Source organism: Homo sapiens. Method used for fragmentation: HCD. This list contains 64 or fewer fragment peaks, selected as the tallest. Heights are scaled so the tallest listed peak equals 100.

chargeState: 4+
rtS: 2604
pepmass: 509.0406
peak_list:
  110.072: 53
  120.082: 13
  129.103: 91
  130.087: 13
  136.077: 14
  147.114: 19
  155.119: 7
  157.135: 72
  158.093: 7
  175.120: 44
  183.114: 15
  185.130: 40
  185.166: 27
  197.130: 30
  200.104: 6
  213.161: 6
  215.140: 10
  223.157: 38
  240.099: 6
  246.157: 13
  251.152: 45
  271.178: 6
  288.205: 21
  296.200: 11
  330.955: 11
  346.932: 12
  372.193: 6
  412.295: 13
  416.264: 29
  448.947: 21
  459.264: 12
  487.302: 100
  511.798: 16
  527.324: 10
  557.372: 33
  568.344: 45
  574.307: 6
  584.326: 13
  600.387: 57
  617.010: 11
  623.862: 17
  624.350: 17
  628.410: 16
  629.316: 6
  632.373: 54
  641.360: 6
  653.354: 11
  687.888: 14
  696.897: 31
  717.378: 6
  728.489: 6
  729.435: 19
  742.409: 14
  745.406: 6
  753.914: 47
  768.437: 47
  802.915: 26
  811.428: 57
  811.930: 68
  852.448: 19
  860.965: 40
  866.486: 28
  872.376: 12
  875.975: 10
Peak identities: immonium H at 110.072 | internal-AL-CO at 157.135 | y1-NH3 at 158.093 | y1 at 175.120 | b2-NH3 at 183.114 | internal-AL at 185.130 | internal-LV-CO at 185.166 | internal-AQ at 200.104 | internal-LV at 213.161 | y2-NH3 at 271.178 | y2 at 288.205 | b3-NH3 at 296.200 | b4 at 412.295 | y3 at 416.264 | y4 at 487.302 | y8^2+ at 511.798 | b5 at 527.324 | y9^2+ at 568.344 | y14^3+ at 574.307 | b10^2+ at 584.326 | y5 at 600.387 | y10-NH3^2+ at 623.862 | y10^2+ at 632.373 | b6 at 641.360 | y11-H2O^2+ at 687.888 | y11^2+ at 696.897 | b12^2+ at 717.378 | y6 at 729.435 | y12-NH3^2+ at 745.406 | y12^2+ at 753.914 | y13-NH3^2+ at 802.915 | y13^2+ at 811.428 | y13^2+ isotope at 811.930 | y14-NH3^2+ at 852.448 | y14^2+ at 860.965 | y7 at 866.486
ID: KALVDNEQLRHELAQLR, 0.99
PTMs: none | Formula: C87H149N29O27 | Share of listed intensity explained: 66% | Cleavages seen: 14 of 16 | Species: Homo sapiens | Observed mass: 2032.133 Da | Residues whose order the peaks leave open: K1-L3